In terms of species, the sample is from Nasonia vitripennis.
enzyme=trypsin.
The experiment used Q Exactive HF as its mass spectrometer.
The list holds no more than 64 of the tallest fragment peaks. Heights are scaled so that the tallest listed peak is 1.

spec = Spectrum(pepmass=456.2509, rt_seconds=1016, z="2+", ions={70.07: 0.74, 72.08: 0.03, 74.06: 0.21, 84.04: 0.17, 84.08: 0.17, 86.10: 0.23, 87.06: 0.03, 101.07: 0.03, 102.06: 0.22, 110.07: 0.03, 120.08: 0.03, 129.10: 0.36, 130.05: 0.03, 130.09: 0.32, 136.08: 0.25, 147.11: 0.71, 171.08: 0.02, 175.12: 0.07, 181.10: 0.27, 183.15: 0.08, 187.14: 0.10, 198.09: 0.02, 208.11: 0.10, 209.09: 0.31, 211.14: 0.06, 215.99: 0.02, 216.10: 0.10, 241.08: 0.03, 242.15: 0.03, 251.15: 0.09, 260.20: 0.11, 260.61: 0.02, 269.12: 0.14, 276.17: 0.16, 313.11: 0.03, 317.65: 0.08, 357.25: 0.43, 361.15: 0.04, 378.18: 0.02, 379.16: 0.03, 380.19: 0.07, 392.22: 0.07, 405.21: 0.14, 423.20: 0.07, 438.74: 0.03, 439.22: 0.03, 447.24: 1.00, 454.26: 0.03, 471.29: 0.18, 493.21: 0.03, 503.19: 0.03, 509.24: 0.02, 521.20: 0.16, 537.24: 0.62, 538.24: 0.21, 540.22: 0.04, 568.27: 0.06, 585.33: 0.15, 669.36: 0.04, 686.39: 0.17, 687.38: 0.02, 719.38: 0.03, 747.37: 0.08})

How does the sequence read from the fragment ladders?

Charge 2+ and m/z 456.2509 put the neutral mass of the precursor at 910.487 Da.

The y series goes from the C-terminus, and its starting value is water plus a proton (19.018):
y1 147.11: +128.09 = K
y2 260.20: +113.09 = L/I
y3 357.25: +97.05 = P
y4 471.29: +114.04 = N
y5 585.33: +114.04 = N
y6 686.39: +101.06 = T
From the end of the y ladder to the whole peptide (MH+): 225.10 = maybe P + Q; order not shown

Reading, N- to C-terminus: <gap 225.10>TNNPLK (unresolved stretches are given as masses). L is written for L/I.

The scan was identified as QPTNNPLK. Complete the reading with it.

225.10 Da is QP, whose residues add up to 225.111.
Its calculated mass is 910.487 Da, and the precursor gives 910.487.

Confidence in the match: firm
Peaks accounted for:
447.24  p-H2O++
70.07  immonium P
147.11  y(1)+
537.24  b(5)-H2O+
357.25  y(3)+
129.10  y(1)-H2O+
130.09  y(1)-NH3+
209.09  b(2)-NH3+
86.10  immonium L/I
74.06  immonium T
471.29  y(4)+
84.04  immonium Q-NH3
686.39  y(6)+
84.08  immonium K-NH3
585.33  y(5)+
260.20  y(2)+
208.11  b(2)-H2O+
216.10  TN internal
747.37  b(7)-H2O+
183.15  PL-CO internal
392.22  y(7)++
423.20  b(4)-H2O+
211.14  PL internal
669.36  y(6)-NH3+
87.06  immonium N
101.07  a(1)+
454.26  y(4)-NH3+
198.09  TN-H2O internal
Probably co-isolated: IHEC[+57.0215]EEYETR/3 at m/z 455.86, with y(1)+ 175.12, b(2)+ 251.15, y(2)+ 276.17, b(3)+ 380.19, y(3)+ 405.21, b(4)+ 540.22, y(4)+ 568.27